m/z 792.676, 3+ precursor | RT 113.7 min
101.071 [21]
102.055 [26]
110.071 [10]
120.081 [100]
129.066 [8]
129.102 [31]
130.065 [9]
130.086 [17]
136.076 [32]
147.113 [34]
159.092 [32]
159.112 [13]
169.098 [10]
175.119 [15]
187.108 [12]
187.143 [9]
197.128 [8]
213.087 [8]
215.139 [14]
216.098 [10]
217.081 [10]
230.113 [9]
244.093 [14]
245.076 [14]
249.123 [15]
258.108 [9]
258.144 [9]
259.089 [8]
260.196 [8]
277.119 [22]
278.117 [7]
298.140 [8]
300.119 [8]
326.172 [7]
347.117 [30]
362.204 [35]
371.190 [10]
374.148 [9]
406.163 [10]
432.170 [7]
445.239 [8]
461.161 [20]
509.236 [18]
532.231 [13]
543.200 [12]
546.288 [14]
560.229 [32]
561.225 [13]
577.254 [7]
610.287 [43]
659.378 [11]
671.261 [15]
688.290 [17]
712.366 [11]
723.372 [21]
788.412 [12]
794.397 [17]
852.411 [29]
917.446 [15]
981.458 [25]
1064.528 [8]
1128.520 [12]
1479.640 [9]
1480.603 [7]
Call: WC[Carbamidomethyl]NVQSTQDEFEELTM[Oxidation]SQK
How sure: 99%
Other possibilities: none
PTMs: carbamidomethylation on C2 and oxidation on M16 | Elemental formula: C99H150N26O38S2 | Theoretical neutral mass: 2375.0046 Da | Protein: Deoxycytidine kinase (DCK, P27707) | Taxon: Homo sapiens | Residues the ladder does not order: W1-C2, S6-E10, S17-Q18
Fragment assignments: 101.07 (imm Q), 102.06 (imm E), 120.08 (imm F), 129.10 (y1-H2O), 130.09 (y1-NH3), 147.11 (y1), 159.09 (imm W), 187.14 (int. LT-CO), 197.13 (int. LT-H2O), 215.14 (int. LT), 216.10 (int. QS), 217.08 (int. DE-CO), 230.11 (int. TQ), 244.09 (int. QD), 245.08 (int. DE), 249.12 (int. EF-CO), 258.14 (y2-NH3), 277.12 (int. EF), 347.12 (b2), 362.20 (y3), 374.15 (int. C[Carbamidomethyl]NV), 406.16 (int. EFE), 432.17 (int. STQD), 445.24 (y4-CH4SO), 461.16 (b3), 509.24 (y4), 532.23 (a4), 543.20 (b4-NH3), 546.29 (y5-CH4SO), 560.23 (b4), 610.29 (y5), 671.26 (b5-NH3), 688.29 (b5), 723.37 (y6), 788.41 (y7-CH4SO), 852.41 (y7), 981.46 (y8), 1064.53 (y9-CH4SO), 1128.52 (y9)

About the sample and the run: The sample analysed here came from Homo sapiens. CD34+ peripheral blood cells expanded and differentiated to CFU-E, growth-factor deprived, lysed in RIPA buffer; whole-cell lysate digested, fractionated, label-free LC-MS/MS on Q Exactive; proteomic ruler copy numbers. Experimental condition: strain: primary erythroid progenitor (CFU-E) cells; material: whole cell lysate; clinical group: healthy donor; treatment: unstimulated, growth factor deprived; method: label-free LC-MS/MS, Q Exactive. Cleavage enzyme: trypsin. Which fragmentation method? HCD.